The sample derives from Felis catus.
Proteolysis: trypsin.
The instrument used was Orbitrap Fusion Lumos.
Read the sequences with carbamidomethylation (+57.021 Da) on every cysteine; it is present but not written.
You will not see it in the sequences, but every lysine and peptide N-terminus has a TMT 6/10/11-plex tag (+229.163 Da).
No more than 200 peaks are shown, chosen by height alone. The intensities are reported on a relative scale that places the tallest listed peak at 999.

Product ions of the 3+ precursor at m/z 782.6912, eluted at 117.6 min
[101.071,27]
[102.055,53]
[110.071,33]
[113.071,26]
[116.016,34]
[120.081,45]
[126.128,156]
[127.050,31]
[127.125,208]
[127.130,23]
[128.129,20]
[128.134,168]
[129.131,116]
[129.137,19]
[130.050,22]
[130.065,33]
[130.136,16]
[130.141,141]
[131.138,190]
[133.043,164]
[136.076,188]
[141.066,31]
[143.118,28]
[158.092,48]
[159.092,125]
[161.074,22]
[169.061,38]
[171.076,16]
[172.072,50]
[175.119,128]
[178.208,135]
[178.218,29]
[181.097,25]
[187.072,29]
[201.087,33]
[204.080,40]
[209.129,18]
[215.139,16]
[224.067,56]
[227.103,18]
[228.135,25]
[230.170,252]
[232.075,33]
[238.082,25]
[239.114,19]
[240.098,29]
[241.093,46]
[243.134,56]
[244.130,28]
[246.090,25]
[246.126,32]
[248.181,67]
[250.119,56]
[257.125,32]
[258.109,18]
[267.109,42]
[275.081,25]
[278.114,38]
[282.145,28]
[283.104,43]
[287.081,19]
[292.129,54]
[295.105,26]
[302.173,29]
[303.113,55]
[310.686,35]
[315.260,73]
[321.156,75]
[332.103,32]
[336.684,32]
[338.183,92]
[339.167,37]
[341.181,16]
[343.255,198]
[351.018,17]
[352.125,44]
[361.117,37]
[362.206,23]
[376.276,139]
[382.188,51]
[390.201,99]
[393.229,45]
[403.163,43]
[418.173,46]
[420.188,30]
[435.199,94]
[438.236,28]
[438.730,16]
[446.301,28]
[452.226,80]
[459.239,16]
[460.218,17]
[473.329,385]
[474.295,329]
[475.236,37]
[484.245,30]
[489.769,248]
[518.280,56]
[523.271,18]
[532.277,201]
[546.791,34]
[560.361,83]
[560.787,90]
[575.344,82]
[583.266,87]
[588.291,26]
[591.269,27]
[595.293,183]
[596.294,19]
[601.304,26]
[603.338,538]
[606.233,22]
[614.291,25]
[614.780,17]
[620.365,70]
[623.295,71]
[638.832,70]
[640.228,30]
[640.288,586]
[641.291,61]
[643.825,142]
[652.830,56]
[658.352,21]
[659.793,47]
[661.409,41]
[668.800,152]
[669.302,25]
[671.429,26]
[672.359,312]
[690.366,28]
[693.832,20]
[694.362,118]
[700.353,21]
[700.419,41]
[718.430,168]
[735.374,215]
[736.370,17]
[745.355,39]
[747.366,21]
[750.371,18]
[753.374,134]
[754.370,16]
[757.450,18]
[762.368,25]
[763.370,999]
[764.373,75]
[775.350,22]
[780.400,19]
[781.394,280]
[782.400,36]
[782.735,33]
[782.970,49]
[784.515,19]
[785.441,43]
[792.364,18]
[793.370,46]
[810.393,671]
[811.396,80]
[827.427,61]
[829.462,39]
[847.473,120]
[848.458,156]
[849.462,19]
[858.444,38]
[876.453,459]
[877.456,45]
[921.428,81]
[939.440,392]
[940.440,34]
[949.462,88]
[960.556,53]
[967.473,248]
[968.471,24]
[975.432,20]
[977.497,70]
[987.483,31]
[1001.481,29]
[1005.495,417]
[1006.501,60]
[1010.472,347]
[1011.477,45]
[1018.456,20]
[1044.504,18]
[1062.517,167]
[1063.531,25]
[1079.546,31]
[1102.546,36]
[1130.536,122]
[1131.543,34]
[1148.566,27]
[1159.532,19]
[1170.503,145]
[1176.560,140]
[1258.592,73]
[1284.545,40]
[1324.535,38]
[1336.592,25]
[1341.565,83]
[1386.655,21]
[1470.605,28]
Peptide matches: {"LMECLEGNCAEGLGMNYR": "secure, 99%"}
PTMs: only the fixed ones
Elemental formula: C93[13C]4H157N26[15N]O32S4
Monoisotopic mass: 2345.0475 Da
Error: +1.8 ppm
Cleavages seen: 17 of 17
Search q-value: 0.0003
Species: Felis catus
Observed mass: 2345.052 Da
Order not shown by the fragments: none
Fragment ions: 102.055: immonium E | 126.128: reporter ion | 127.125: reporter ion | 127.130: reporter ion | 128.129: reporter ion | 128.134: reporter ion | 129.131: reporter ion | 129.137: reporter ion | 130.136: reporter ion | 130.141: reporter ion | 131.138: reporter ion | 133.043: immonium C(cam) | 136.076: immonium Y | 158.092: y1-NH3 | 169.061: internal-EG-H2O | 172.072: internal-GN | 175.119: y1 | 187.072: internal-EG | 201.087: internal-AE | 204.080: internal-CA-CO | 215.139: internal-LE-CO | 228.135: internal-GLG | 230.170: tag ion | 232.075: internal-CA | 240.098: internal-AEG-H2O | 243.134: internal-LE | 246.090: internal-MN | 250.119: internal-NY-CO | 258.109: internal-AEG | 275.081: internal-NC | 278.114: internal-NY | 303.113: internal-GMN | 315.260: a1 | 321.156: y2-NH3 | 332.103: internal-GNC | 338.183: y2 | 343.255: b1 | 361.117: internal-CAE | 403.163: internal-ECL | 435.199: y3-NH3 | 446.301: a2 | 452.226: y3 | 474.295: b2 | 575.344: a3 | 583.266: y4 | 603.338: b3 | 640.288: y5 | 641.291: y5 isotope | 735.374: a4 | 745.355: b4-H2O | 753.374: y6 | 763.370: b4 | 764.373: b4 isotope | 793.370: y7-NH3 | 810.393: y7 | 811.396: y7 isotope | 848.458: a5 | 849.462: a5 isotope | 858.444: b5-H2O | 876.453: b5 | 877.456: b5 isotope | 921.428: y8-H2O | 939.440: y8 | 940.440: y8 isotope | 977.497: a6 | 987.483: b6-H2O | 1005.495: b6 | 1006.501: b6 isotope | 1010.472: y9 | 1011.477: y9 isotope | 1044.504: b7-H2O | 1062.517: b7 | 1148.566: a8 | 1159.532: b8-NH3 | 1170.503: y10 | 1176.560: b8 | 1284.545: y11 | 1324.535: y12-NH3 | 1336.592: b9 | 1341.565: y12 | 1470.605: y13